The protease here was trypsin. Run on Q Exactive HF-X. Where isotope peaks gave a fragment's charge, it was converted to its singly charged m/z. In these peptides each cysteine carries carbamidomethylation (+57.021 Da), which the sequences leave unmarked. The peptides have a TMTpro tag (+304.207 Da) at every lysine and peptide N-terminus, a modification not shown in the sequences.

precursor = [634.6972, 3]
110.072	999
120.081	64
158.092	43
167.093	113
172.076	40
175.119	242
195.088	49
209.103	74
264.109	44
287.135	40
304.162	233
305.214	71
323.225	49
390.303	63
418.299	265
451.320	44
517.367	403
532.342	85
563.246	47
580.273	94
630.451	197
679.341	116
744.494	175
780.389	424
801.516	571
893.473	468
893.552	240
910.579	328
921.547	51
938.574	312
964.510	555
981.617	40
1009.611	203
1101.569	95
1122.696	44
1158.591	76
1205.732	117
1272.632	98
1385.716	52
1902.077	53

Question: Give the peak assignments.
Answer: 110.072 immonium H, 120.081 immonium F, 158.092 y1-NH3, 167.093 int. GH-CO, 175.119 y1, 195.088 int. GH, 209.103 int. HA, 287.135 y2-NH3, 304.162 y2, 305.214 whole tag, 390.303 a1, 418.299 b1, 517.367 b2, 563.246 y4-NH3, 580.273 y4, 630.451 b3, 679.341 y5, 744.494 b4, 780.389 y6, 801.516 b5, 893.473 y7, 910.579 a6, 921.547 b6-NH3, 938.574 b6, 964.510 y8, 981.617 a7, 1009.611 b7, 1101.569 y9, 1122.696 b8, 1158.591 y10, 1205.732 b9-H2O, 1272.632 y11, 1385.716 y12, 1902.077 prec

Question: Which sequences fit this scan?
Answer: LVINGHAITVFQ[+0.9840]ER
Confidence in the match: 0.98

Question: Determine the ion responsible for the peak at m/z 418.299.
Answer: At m/z 418.299 the ion is b1, which denotes the first residue (L), charge 1+.

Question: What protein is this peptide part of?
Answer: Glyceraldehyde-3-phosphate dehydrogenase (GAPDH, A0A9F2QX93), residues 65 to 78.

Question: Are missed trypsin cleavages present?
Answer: It has none.